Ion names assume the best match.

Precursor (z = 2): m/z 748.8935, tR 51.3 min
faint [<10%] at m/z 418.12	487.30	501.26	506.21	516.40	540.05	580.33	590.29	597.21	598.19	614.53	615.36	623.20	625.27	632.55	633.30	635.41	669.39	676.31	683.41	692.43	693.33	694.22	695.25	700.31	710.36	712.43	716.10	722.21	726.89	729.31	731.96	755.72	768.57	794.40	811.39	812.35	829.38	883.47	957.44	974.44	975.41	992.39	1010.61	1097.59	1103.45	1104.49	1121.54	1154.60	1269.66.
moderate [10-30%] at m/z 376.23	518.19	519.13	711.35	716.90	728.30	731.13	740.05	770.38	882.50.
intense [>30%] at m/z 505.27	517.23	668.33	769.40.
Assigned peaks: 376.23: y1 +K[TMT6plex]; 505.27: y2 +E; 668.33: y3 +Y; 769.40: y4 +T; 882.50: y5 +I; 1010.61: y6 +Q; 1097.59: y7 +S; 1154.60: y8 +G; 1269.66: y9 +D; 615.36: b6; 728.30: b7 +I; 829.38: b8 +T; 992.39: b9 +Y; 1121.54: b10 +E; 597.21: b6-H2O; 598.19: b6-NH3; 710.36: b7-H2O; 711.35: b7-NH3; 811.39: b8-H2O; 812.35: b8-NH3; 974.44: b9-H2O; 1103.45: b10-H2O; 1104.49: b10-NH3; 700.31: a7; 740.05: precursor-H2O++; 506.21: y2 13C; 669.39: y3 13C; 712.43: b7-NH3 13C; 729.31: b7 13C; 770.38: y4 13C; 883.47: y5 13C
Candidate: LNDGSQITYEK[TMT6plex]
Chance of being right: 99%
Mods: a TMT 6/10/11-plex tag on K11
Theoretical neutral mass: 1495.7721 Da
Precursor error: +0.2 ppm
Bond coverage: 9 of 10
Precursor neutral mass: 1495.772 Da

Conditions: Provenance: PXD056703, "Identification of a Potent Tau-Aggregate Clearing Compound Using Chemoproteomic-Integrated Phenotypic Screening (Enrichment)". Sample: Homo sapiens. Live SH-SY5Y cells treated with probe (5 µM) ± competitor (25 µM) 30 min; lysis, CuAAC click to biotin-azide, MeOH/CHCl3 precipitation, reduction/alkylation, streptavidin enrichment, on-bead trypsin digestion, TMT labelling, fractionation; Orbitrap Fusion Lumos. Sample details: strain: SH-SY5Y; material: cell lysate; extract: streptavidin enrichment of probe-labelled proteins. Enzyme: trypsin. Recorded with CID fragmentation (instrument: Orbitrap Fusion Lumos). Expect fragment mass errors of up to 0.5 m/z.